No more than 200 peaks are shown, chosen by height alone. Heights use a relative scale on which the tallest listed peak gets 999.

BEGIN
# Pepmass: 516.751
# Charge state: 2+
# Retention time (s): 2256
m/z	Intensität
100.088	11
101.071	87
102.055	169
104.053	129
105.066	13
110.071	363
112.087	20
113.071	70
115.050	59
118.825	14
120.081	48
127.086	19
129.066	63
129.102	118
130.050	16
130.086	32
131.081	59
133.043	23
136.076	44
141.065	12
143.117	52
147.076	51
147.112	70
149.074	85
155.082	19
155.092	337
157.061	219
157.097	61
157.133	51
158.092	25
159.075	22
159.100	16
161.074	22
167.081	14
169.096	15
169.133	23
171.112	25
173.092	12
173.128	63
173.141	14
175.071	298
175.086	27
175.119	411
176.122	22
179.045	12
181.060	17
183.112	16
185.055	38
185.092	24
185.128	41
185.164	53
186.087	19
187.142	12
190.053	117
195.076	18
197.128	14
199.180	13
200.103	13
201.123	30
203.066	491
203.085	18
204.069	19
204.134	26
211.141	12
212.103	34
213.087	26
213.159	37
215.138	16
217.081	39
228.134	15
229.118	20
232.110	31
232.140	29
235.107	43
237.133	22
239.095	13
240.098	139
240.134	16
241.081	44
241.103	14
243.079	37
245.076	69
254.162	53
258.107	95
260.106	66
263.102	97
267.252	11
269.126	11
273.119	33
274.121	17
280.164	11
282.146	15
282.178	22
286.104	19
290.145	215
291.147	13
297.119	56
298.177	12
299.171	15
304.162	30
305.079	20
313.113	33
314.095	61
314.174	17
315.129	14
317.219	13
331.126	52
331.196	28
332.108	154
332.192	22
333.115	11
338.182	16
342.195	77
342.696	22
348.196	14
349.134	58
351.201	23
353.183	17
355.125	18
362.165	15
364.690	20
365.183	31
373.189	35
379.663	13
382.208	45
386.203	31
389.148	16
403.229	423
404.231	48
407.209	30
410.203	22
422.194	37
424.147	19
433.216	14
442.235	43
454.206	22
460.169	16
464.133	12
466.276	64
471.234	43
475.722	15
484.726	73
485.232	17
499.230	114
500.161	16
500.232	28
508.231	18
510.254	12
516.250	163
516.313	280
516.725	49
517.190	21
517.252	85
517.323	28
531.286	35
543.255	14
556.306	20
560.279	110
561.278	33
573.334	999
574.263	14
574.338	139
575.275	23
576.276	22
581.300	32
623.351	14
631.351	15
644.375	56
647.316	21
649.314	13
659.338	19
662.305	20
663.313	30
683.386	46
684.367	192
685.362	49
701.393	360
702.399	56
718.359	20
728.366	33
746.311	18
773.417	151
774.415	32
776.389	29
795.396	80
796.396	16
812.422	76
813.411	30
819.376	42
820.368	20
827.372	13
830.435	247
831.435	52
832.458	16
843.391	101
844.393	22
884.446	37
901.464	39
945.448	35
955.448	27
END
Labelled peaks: y(1)+ at 175.119, y(2)+ at 290.145, y(3)+ at 403.229, y(5)+ at 573.334, y(6)+ at 701.393, y(6)++ at 351.201, y(7)+ at 830.435, b(2)+ at 203.066, b(3)+ at 332.108, b(4)+ at 460.169, y(1)-NH3+ at 158.092, y(2)-NH3+ at 273.119, y(3)-NH3+ at 386.203, y(5)-NH3+ at 556.306, y(6)-H2O+ at 683.386, y(6)-NH3+ at 684.367, y(6)-H2O++ at 342.195, y(7)-H2O+ at 812.422, y(7)-NH3+ at 813.411, y(7)-NH3++ at 407.209, b(2)-H2O+ at 185.055, b(3)-H2O+ at 314.095, b(5)-NH3+ at 500.161, a(2)+ at 175.071, prec-NH3++ at 508.231, internal-GL-CO at 143.117, internal-GL at 171.112, internal-QG at 186.087, internal-LD-CO at 201.123, internal-DE-CO at 217.081, internal-LD at 229.118, internal-EQ-H2O at 240.098, internal-DE at 245.076, internal-EQ at 258.107, internal-EQG-H2O at 297.119, internal-QGL at 299.171, internal-EQG at 315.129, imm. Q at 101.071, imm. E at 102.055, imm. R-NH3 at 112.087, y(1)+ M+1 at 176.122, b(2)+ M+1 at 204.069, internal-EQ-H2O M+1 at 241.103, y(2)+ M+1 at 291.147, y(6)-H2O++ M+1 at 342.696, y(3)+ M+1 at 404.231, y(5)+ M+1 at 574.338, y(6)+ M+1 at 702.399, y(7)+ M+1 at 831.435
First choice: SDEQGLLDR
Confidence in the match: near certain, 99%
Alternatives: n/a
PTMs: none
Cleavages seen: 6 of 8
From protein: Uncharacterized protein (AXG93_2255s1120, A0A176W6X8)
Location: 73-81
Species: Marchantia polymorpha

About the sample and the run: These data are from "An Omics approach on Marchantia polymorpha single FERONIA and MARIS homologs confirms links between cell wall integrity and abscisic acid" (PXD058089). Organism: Marchantia polymorpha. The peptides come from proteins digested with trypsin. Run on Q Exactive Plus, fragmented with HCD.